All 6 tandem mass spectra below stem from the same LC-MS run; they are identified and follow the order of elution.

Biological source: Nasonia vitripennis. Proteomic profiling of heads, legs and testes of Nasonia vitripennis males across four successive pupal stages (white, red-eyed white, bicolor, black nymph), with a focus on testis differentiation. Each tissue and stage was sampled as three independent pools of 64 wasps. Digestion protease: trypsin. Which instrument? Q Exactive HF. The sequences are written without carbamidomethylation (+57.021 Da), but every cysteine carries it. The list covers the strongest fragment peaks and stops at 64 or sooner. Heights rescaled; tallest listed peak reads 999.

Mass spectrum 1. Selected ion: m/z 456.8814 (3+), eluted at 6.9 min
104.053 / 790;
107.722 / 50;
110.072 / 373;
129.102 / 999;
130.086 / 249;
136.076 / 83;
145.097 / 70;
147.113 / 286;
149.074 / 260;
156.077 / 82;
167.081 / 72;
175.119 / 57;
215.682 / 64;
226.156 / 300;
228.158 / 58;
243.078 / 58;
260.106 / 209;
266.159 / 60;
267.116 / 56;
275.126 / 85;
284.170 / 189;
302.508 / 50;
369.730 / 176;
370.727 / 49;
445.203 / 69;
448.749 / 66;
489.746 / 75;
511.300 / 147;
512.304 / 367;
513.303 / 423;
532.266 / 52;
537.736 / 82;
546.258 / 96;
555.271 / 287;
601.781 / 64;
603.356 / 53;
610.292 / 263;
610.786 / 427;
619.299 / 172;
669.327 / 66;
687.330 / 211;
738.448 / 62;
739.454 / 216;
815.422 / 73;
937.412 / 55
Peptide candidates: {"MQMYKHEHHK": 0.99}
Modifications: none; Theoretical neutral mass: 1367.6227 Da; Matched intensity: 63%; From protein: Proteasome subunit beta type-1 (100121041, A0A7M7GFD8); Precursor neutral mass: 1367.622 Da
Matched peaks: 129.102 -> y1-H2O, 104.053 -> immonium M, 610.786 -> y9-NH3^2, 110.072 -> immonium H, 555.271 -> y8^2, 147.113 -> y1, 610.292 -> y9-H2O^2, 130.086 -> y1-NH3, 687.330 -> y5, 260.106 -> b2, 284.170 -> y2, 619.299 -> y9^2, 546.258 -> y8-H2O^2, 275.126 -> internal-HH, 136.076 -> immonium Y, 489.746 -> y7^2, 815.422 -> y6, 669.327 -> y5-H2O, 266.159 -> y2-H2O, 243.078 -> b2-NH3, 532.266 -> y4-H2O

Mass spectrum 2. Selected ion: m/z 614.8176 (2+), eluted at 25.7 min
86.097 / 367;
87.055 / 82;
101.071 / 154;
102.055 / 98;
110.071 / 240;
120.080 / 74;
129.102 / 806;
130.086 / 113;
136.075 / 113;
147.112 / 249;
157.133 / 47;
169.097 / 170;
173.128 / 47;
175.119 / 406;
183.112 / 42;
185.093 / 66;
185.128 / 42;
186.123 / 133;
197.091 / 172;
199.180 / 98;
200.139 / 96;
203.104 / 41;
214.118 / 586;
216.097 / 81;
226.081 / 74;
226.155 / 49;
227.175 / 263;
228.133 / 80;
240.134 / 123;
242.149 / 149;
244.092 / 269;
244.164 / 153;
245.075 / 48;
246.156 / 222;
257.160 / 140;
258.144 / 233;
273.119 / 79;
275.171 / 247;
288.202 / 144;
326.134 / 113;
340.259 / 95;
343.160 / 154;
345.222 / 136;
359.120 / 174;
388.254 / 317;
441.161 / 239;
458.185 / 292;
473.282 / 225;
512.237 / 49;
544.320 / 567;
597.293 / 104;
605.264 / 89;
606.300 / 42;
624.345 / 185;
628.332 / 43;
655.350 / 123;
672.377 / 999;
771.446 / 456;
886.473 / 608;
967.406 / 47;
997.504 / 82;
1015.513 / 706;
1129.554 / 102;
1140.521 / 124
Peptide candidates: {"VNEDVQAQVAR": 0.99}
Modifications: none; Theoretical neutral mass: 1227.6208 Da; Matched intensity: 59%; From protein: Uncharacterized protein (100119207, A0A7M7G5I5); Precursor neutral mass: 1227.621 Da
Matched peaks: 672.377 -> y6, 1015.513 -> y9, 886.473 -> y8, 214.118 -> b2, 544.320 -> y5, 771.446 -> y7, 175.119 -> y1, 458.185 -> b4, 244.092 -> internal-NE, 441.161 -> b4-NH3, 473.282 -> y4, 246.156 -> y2, 359.120 -> internal-NED, 197.091 -> b2-NH3, 343.160 -> b3, 101.071 -> immonium Q, 345.222 -> y3, 186.123 -> a2, 655.350 -> y6-NH3, 326.134 -> b3-NH3, 1129.554 -> y10, 102.055 -> immonium E, 200.139 -> internal-VQ-CO, 87.055 -> immonium N, 997.504 -> y9-H2O, 216.097 -> internal-NE-CO, 228.133 -> internal-VQ, 226.081 -> internal-NE-H2O, 245.075 -> internal-ED, 606.300 -> parent-NH3^2

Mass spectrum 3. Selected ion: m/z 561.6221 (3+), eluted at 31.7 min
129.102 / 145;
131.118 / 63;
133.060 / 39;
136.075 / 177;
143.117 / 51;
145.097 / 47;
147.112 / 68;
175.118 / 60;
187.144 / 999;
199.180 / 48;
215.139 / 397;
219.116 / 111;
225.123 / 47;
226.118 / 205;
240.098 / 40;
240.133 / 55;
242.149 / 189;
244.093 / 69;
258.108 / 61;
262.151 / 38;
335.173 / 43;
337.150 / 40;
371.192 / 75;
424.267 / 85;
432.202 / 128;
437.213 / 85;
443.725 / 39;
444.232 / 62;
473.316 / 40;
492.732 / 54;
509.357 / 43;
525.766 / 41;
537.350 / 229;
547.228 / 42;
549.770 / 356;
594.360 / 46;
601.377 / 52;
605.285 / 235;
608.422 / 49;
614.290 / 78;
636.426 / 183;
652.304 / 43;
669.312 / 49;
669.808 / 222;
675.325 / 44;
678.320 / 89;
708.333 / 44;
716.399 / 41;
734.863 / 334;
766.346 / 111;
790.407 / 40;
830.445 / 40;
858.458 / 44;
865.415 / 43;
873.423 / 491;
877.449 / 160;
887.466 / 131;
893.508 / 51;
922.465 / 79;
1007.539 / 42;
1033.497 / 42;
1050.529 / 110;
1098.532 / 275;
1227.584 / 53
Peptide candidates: {"TLLQEPQPTKDCPR": 0.99}
Modifications: only the fixed ones; Theoretical neutral mass: 1681.8458 Da; Matched intensity: 61%; From protein: Chitin-binding type-2 domain-containing protein (100115255, A0A7M6UDL0); Precursor neutral mass: 1681.844 Da
Matched peaks: 187.144 -> a2, 873.423 -> y7, 215.139 -> b2, 549.770 -> y9^2, 734.863 -> y12^2, 1098.532 -> y9, 605.285 -> y10-H2O^2, 669.808 -> y11-NH3^2, 226.118 -> internal-PQ, 242.149 -> internal-LQ, 432.202 -> y3, 678.320 -> y11^2, 437.213 -> y7^2, 614.290 -> y10^2, 371.192 -> internal-LQE, 258.108 -> internal-QE, 175.118 -> y1, 492.732 -> y8-NH3^2, 1227.584 -> y10, 669.312 -> y11-H2O^2, 675.325 -> y5, 547.228 -> y4, 240.098 -> internal-QE-H2O

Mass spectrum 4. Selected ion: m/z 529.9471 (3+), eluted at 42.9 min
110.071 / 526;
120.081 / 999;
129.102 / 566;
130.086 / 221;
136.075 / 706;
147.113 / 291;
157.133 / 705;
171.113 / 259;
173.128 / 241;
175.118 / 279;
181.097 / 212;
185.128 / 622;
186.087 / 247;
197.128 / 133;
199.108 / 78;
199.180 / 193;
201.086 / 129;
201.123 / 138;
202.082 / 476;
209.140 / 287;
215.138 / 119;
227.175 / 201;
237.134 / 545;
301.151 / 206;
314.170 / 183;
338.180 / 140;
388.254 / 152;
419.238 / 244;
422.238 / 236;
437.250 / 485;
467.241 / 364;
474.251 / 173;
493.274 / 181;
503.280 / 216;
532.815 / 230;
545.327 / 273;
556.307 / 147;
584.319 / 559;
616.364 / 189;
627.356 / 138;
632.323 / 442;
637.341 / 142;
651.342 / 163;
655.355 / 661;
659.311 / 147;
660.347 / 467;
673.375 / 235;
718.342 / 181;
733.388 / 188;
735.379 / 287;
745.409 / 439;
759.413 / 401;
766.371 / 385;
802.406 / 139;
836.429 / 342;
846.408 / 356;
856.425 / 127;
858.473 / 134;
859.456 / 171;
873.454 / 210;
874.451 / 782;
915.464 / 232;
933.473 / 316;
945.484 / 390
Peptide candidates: {"HVTVFAPTNQAFQK": 0.99}
Modifications: none; Theoretical neutral mass: 1586.8205 Da; Matched intensity: 41%; Precursor neutral mass: 1586.819 Da
Matched peaks: 120.081 -> immonium F, 655.355 -> b6, 129.102 -> y1-H2O, 584.319 -> b5, 237.134 -> b2, 110.071 -> immonium H, 437.250 -> b4, 467.241 -> y8^2, 836.429 -> y7, 933.473 -> y8, 147.113 -> y1, 209.140 -> a2, 735.379 -> y6, 419.238 -> b4-H2O, 422.238 -> y3, 915.464 -> y8-H2O, 130.086 -> y1-NH3, 493.274 -> y4, 718.342 -> y6-NH3, 659.311 -> internal-PTNQAF, 637.341 -> b6-H2O, 338.180 -> b3, 627.356 -> a6

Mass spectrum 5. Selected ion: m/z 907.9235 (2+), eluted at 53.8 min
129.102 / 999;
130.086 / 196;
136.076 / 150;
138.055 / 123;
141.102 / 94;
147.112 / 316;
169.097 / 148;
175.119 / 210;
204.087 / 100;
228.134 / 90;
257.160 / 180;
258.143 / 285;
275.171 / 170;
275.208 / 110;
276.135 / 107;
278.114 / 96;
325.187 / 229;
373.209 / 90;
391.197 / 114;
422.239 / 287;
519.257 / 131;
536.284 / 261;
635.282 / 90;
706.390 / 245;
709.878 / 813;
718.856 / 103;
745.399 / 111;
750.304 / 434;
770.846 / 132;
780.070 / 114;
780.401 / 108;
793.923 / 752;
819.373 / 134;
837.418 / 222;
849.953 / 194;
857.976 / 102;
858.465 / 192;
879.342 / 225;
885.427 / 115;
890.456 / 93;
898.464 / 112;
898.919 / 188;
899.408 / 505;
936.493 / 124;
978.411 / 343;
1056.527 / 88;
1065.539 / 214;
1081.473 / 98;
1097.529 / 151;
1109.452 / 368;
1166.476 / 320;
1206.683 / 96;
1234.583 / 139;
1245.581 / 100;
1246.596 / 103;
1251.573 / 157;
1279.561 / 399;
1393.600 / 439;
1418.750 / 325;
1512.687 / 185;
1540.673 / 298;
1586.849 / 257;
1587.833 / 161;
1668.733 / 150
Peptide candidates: {"YGREEDEVMGLNFQK": 0.99}
Modifications: none; Theoretical neutral mass: 1813.8305 Da; Matched intensity: 57%; From protein: Arrestin C-terminal-like domain-containing protein (A0A7M7QWR0); Precursor neutral mass: 1813.832 Da
Matched peaks: 129.102 -> y1-H2O, 899.408 -> parent-NH3^2, 1393.600 -> b12, 750.304 -> b6, 1279.561 -> b11, 1109.452 -> b9, 978.411 -> b8, 1166.476 -> b10, 147.112 -> y1, 1540.673 -> b13, 422.239 -> y3, 258.143 -> y2-NH3, 536.284 -> y4, 706.390 -> y6, 879.342 -> b7, 837.418 -> y7, 1065.539 -> y9, 130.086 -> y1-NH3, 898.919 -> parent-H2O^2, 257.160 -> y2-H2O, 275.171 -> y2, 1251.573 -> a11, 1668.733 -> b14, 136.076 -> immonium Y, 770.846 -> b13^2, 519.257 -> y4-NH3, 936.493 -> y8, 276.135 -> internal-FQ, 635.282 -> b5, 228.134 -> internal-LN

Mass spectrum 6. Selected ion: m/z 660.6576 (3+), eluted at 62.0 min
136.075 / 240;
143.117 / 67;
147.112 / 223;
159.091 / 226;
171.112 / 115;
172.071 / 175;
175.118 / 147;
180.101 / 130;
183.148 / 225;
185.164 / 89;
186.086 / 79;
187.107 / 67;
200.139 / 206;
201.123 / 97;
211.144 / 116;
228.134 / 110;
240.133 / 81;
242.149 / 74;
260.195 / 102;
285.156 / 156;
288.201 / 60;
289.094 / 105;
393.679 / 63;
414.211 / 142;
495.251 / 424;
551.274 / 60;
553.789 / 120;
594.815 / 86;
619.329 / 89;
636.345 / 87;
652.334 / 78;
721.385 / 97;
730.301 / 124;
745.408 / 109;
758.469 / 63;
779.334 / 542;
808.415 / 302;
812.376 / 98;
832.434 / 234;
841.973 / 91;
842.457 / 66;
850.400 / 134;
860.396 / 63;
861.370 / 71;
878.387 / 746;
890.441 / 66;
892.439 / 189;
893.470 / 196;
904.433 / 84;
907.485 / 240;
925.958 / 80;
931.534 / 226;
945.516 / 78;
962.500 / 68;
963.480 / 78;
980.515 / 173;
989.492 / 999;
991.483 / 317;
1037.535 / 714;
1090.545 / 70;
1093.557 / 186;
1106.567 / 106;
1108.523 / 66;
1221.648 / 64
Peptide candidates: {"KQEYDDVIPLCTEELK": 0.90}
Modifications: only the fixed ones; Theoretical neutral mass: 1978.9558 Da; Matched intensity: 30%; From protein: Mitochondrial import receptor subunit TOM70 (100121167, A0A7M7G5D9); Precursor neutral mass: 1978.951 Da
Matched peaks: 989.492 -> y8, 878.387 -> b7, 495.251 -> y8^2, 136.075 -> immonium Y, 147.112 -> y1, 892.439 -> y7, 730.301 -> internal-PLCTEE, 260.195 -> y2, 619.329 -> y5, 240.133 -> b2-NH3
Probably mixed in: NLWVSGLSSTTR (2+, m/z 660.85): 175.118 -> y1, 228.134 -> b2, 414.211 -> b3, 551.274 -> y5, 721.385 -> y7, 808.415 -> y8, 907.485 -> y9, 1093.557 -> y10